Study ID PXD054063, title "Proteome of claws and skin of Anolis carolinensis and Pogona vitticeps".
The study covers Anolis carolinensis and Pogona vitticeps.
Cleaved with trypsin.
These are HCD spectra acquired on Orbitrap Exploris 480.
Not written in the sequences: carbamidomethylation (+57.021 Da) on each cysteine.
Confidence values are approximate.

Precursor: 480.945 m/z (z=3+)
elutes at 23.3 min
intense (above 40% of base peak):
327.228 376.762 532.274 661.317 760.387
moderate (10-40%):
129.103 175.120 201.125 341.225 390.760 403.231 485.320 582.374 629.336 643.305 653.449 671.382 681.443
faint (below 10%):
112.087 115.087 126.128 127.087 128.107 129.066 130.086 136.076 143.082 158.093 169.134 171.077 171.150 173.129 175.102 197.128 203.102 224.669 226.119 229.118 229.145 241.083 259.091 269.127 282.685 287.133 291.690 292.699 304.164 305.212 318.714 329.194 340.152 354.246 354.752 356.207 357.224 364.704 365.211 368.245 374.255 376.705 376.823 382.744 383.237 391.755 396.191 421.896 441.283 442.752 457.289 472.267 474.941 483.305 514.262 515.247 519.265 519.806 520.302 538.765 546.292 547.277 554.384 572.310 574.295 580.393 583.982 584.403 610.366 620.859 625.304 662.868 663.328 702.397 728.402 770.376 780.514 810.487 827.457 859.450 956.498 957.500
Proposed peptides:
- VTRKPVVEEVER, very strong
Molecular formula: C62H109N19O20; Intensity explained: 62%; Bond coverage: 11 of 11; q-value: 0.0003; Protein: Titin (TTN, A0ABM5EUM0); Position in protein: 10301-10312
What each peak is: immonium R-17 (112.09), y(1)-17 (158.09), internal PV-28 (169.13), a(2) (173.13), y(1) (175.12), internal PV (197.13), b(2) (201.13), internal VE (229.12), internal EE-18 (241.08), internal EE (259.09), b(5)-18^2+ (282.69), y(2)-17 (287.13), b(5)^2+ (291.69), y(2) (304.16), b(6)^2+ (341.23), b(3) (357.22), b(7)^2+ (390.76), y(3) (403.23), precursor-18^3+ (474.94), internal TRKP (483.31), b(4) (485.32), y(4)-18 (514.26), y(4)-17 (515.25), b(9)^2+ (519.81), y(4) (532.27), a(5) (554.38), b(5) (582.37), y(10)^2+ (620.86), y(5)-18 (643.31), a(6) (653.45), y(5) (661.32), y(11)-17^2+ (662.87), y(11)^2+ (671.38), b(6) (681.44), y(6) (760.39), b(7) (780.51), y(7) (859.45), y(8) (956.50), y(8) isotope (957.50)